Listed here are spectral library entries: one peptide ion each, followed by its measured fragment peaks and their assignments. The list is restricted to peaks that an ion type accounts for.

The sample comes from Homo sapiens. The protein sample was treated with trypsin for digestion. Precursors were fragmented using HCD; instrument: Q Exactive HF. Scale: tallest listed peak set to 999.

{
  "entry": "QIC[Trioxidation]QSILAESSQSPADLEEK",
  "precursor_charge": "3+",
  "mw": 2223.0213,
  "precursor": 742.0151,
  "mz": [185.1281, 198.0878, 201.0869, 201.1223, 214.1550, 216.0977, 242.1498, 258.1439, 270.1077, 276.1555, 280.0596, 284.1231, 285.1200, 288.1184, 303.1300, 314.1699, 387.1871, 390.1638, 393.1441, 401.2022, 405.1974, 444.7180, 503.1928, 504.1772, 518.2832, 521.2020, 526.2495, 590.2248, 608.2355, 633.3107, 655.2938, 693.3232, 703.3098, 721.3162, 801.3979, 816.3913, 817.3837, 834.4050, 870.4222, 888.4304, 998.4785, 999.4607, 1016.4888, 1103.5178, 1172.5393, 1173.5300, 1190.5527],
  "RelativeIntensity": [104, 86, 187, 50, 90, 178, 89, 65, 84, 107, 73, 103, 63, 53, 96, 80, 84, 52, 100, 233, 101, 54, 139, 123, 185, 307, 114, 324, 134, 119, 72, 55, 391, 109, 999, 53, 50, 87, 54, 724, 53, 206, 107, 206, 51, 52, 205],
  "ion": ["int LA", "int QS-H2O", "int AE", "int SI", "a2", "int QS", "b2", "y2-H2O", "int AES-H2O", "y2", "int C[Trioxidation]Q", "int PAD", "int SSQ-H2O", "int AES", "int SSQ", "int LAE", "y3-H2O", "int SSQS", "b3", "y7++", "y3", "y8++", "b4-H2O", "b4-NH3", "y4", "b4", "int PADLE", "b5-H2O", "b5", "y5", "int PADLEE", "a6", "b6-H2O", "b6", "y7", "b7-H2O", "b7-NH3", "b7", "y8-H2O", "y8", "y9-H2O", "y9-NH3", "y9", "y10", "y11-H2O", "y11-NH3", "y11"]
}
Assignment confidence: probable

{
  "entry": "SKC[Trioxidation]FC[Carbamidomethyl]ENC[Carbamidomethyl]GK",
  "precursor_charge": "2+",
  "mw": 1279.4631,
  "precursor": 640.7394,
  "mz": [129.1027, 130.0860, 133.0431, 147.1130, 186.1241, 198.1244, 199.1082, 204.1347, 216.1349, 280.0975, 364.1660, 367.1301, 404.1241, 459.1019, 461.1800, 478.2094, 486.2027, 514.1996, 564.1541, 589.2397, 607.2531, 749.2710, 750.2589, 767.2828, 803.2752, 914.3514, 1065.3446],
  "RelativeIntensity": [999, 35, 27, 121, 32, 82, 24, 288, 464, 28, 374, 183, 35, 25, 39, 459, 86, 41, 33, 148, 358, 37, 101, 639, 32, 287, 40],
  "ion": ["y1-H2O", "y1-NH3", "imm. C(cam)", "y1", "y2-H2O", "b2-H2O", "b2-NH3", "y2", "b2", "int KC[Trioxidation]", "y3", "b3", "int C[Carbamidomethyl]EN", "int C[Trioxidation]FC[Carbamidomethyl]", "y4-NH3", "y4", "a4", "b4", "int C[Carbamidomethyl]ENC[Carbamidomethyl]", "y5-H2O", "y5", "y6-H2O", "y6-NH3", "y6", "b6", "y7", "y8"]
}
Assignment confidence: probable

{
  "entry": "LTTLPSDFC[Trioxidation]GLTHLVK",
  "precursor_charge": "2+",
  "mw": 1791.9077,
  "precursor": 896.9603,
  "mz": [129.1023, 130.0866, 147.1127, 185.0927, 187.1440, 197.1278, 215.1389, 246.1810, 298.1756, 300.1186, 316.1861, 359.2659, 411.2609, 447.1886, 496.3230, 597.3719, 655.2003, 682.8273, 710.4590, 767.4775, 918.4708, 1065.5393, 1180.5645, 1267.5891, 1346.6417, 1364.6479],
  "RelativeIntensity": [54, 44, 133, 34, 198, 245, 139, 41, 999, 34, 134, 49, 122, 37, 343, 332, 116, 603, 130, 366, 153, 49, 42, 104, 57, 856],
  "ion": ["y1-H2O", "y1-NH3", "y1", "int PS", "a2", "b2-H2O", "b2", "y2", "b3-H2O", "int PSD", "b3", "y3", "b4-H2O", "int PSDF", "y4", "y5", "int PSDFC[Trioxidation]G", "y12++", "y6", "y7", "y8", "y9", "y10", "y11", "y12-H2O", "y12"]
}
Assignment confidence: probable

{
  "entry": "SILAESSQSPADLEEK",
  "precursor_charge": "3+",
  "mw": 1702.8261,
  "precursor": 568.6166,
  "mz": [129.1024, 130.0859, 147.1124, 157.1331, 173.1281, 185.1279, 201.0867, 201.1235, 216.0969, 258.1439, 276.1556, 284.1222, 288.1173, 314.1699, 314.2068, 401.2030, 405.1967, 518.2822, 616.2883, 633.3102, 704.3481, 801.3958, 888.4324, 1103.5280, 1190.5453],
  "RelativeIntensity": [244, 71, 138, 121, 999, 186, 108, 504, 67, 71, 57, 39, 41, 46, 142, 396, 36, 121, 44, 132, 147, 635, 324, 52, 50],
  "ion": ["y1-H2O", "y1-NH3", "y1", "int LA-CO", "a2", "int LA", "int AE", "b2", "int SQ", "y2-H2O", "y2", "int PAD", "int AES", "int LAE", "b3", "y7++", "y3", "y4", "y5-NH3", "y5", "y6", "y7", "y8", "y10", "y11"]
}
Assignment confidence: confident